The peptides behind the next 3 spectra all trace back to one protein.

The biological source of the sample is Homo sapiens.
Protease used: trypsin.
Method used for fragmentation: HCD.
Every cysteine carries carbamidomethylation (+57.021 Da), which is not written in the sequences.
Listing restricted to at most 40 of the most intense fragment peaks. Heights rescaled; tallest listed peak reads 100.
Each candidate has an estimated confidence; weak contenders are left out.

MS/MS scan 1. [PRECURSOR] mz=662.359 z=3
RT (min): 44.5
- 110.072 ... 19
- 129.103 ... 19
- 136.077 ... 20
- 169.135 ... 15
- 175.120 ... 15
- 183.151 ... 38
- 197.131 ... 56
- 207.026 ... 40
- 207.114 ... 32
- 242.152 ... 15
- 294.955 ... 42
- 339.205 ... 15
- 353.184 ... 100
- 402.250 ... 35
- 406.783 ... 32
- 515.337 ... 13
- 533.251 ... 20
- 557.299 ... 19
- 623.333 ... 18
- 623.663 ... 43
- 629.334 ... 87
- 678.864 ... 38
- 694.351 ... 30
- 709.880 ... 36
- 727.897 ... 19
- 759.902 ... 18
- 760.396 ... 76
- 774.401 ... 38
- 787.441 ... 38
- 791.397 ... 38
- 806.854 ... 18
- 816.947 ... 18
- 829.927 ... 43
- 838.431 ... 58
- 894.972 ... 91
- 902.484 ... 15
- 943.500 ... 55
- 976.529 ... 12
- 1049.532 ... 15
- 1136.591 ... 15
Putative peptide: VPLQEGPKSFDGNTLLNR
Conf.: almost certain
Interpreted peaks: [(169.135, "a2"), (175.120, "y1"), (197.131, "b2"), (339.205, "internal PLQ"), (402.250, "y3"), (515.337, "y4"), (629.334, "y17^3"), (709.880, "y13^2"), (774.401, "y14^2"), (787.441, "y7"), (838.431, "y15^2"), (894.972, "y16^2"), (902.484, "y8"), (943.500, "y17^2")]

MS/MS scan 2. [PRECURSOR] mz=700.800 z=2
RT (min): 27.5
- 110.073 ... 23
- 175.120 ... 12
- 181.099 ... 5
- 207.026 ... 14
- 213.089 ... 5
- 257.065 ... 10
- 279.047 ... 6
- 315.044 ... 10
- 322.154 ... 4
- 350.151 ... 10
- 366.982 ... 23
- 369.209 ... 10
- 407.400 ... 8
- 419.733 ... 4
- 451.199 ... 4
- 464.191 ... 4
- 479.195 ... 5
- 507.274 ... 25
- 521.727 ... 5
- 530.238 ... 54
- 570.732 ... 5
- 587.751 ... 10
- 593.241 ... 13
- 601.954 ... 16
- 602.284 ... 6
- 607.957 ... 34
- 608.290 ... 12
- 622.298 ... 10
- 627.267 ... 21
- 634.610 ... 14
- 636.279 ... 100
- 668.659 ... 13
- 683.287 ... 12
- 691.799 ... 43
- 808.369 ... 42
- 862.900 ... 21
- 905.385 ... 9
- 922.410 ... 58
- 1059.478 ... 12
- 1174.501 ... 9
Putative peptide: [Acetyl]-SPDHNGEDNFAR
Conf.: almost certain
Interpreted peaks: [(110.073, "immonium H"), (175.120, "y1"), (213.089, "internal PD"), (350.151, "internal PDH"), (451.199, "a4"), (464.191, "internal PDHN"), (479.195, "b4"), (507.274, "y4"), (521.727, "y9-NH3^2"), (530.238, "y9^2"), (587.751, "y10^2"), (593.241, "b5"), (622.298, "y5"), (627.267, "y11-H2O^2"), (636.279, "y11^2"), (691.799, "precursor-H2O^2"), (808.369, "y7"), (905.385, "y8-NH3"), (922.410, "y8"), (1059.478, "y9"), (1174.501, "y10")]

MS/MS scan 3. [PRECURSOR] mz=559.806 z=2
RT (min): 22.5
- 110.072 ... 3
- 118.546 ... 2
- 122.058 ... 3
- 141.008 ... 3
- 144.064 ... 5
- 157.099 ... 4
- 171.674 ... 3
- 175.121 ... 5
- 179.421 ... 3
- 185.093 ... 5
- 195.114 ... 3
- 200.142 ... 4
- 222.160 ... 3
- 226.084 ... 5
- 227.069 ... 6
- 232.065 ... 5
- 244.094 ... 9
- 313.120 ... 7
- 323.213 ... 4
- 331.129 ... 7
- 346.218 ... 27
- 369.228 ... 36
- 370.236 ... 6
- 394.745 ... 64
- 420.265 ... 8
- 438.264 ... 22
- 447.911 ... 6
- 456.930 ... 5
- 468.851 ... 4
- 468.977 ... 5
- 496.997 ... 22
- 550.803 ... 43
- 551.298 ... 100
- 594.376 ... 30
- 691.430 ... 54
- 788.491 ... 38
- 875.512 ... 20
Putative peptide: QDSPPPKPPR
Conf.: almost certain
Interpreted peaks: [(157.099, "internal SP-CO"), (175.121, "y1"), (185.093, "internal SP"), (195.114, "internal PP"), (226.084, "b2-H2O"), (227.069, "b2-NH3"), (244.094, "b2"), (313.120, "b3-H2O"), (331.129, "b3"), (346.218, "y6^2"), (369.228, "y3"), (394.745, "y7^2"), (420.265, "internal PPPK"), (438.264, "y8^2"), (550.803, "precursor-H2O^2"), (551.298, "precursor-NH3^2"), (594.376, "y5"), (691.430, "y6"), (788.491, "y7"), (875.512, "y8")]

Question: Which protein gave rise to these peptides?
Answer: Tyrosine-protein phosphatase non-receptor type 12 (PTPN12, Q05209).

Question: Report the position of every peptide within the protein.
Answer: SPDHNGEDNFAR (19-30), QDSPPPKPPR (330-339), VPLQEGPKSFDGNTLLNR (441-458).

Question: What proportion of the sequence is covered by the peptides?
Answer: 40 of the 780 residues, or 5%.